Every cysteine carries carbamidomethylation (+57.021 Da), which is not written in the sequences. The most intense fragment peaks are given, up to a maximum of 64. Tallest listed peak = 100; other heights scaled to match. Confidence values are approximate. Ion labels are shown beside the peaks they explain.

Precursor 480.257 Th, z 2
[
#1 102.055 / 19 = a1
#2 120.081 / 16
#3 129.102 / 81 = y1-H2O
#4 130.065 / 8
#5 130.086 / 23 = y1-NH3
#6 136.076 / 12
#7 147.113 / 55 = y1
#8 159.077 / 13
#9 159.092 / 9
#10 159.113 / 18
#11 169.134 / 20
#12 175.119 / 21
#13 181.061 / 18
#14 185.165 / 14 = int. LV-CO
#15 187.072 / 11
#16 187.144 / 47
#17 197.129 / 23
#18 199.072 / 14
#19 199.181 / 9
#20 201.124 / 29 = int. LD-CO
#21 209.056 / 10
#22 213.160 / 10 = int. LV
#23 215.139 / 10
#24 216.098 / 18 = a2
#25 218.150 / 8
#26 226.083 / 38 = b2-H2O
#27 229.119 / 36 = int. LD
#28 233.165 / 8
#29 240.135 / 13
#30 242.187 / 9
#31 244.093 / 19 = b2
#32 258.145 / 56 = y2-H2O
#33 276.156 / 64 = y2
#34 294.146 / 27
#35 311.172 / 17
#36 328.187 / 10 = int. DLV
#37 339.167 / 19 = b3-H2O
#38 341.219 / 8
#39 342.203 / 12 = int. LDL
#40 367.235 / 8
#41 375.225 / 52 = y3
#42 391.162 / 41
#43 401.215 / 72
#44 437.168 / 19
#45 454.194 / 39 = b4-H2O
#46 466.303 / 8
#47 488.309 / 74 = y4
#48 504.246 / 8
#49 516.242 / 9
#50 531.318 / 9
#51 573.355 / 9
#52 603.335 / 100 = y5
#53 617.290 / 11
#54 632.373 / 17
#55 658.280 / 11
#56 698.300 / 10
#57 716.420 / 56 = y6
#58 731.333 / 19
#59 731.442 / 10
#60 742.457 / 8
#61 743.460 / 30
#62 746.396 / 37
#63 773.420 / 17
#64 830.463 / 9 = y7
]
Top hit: ENLDLVEK 99%
Bond coverage: 7 of 7 | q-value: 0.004 | Neutral mass: 958.499 Da | Order not fixed by the main ion series: none

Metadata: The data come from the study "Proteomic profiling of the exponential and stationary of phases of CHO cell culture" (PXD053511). organism=Cricetulus griseus. Recorded for this sample: strain: CHO-K1GS (non-antibody producing); material: cell pellet; medium: CD FortiCHO with 4 mM L-glutamine; treatment: cycloheximide before harvest; dose: 100 µg/ml for 5 min; time: 96 h (exponential phase). The protease here was trypsin. MS instrument: Orbitrap Eclipse | fragmentation: HCD.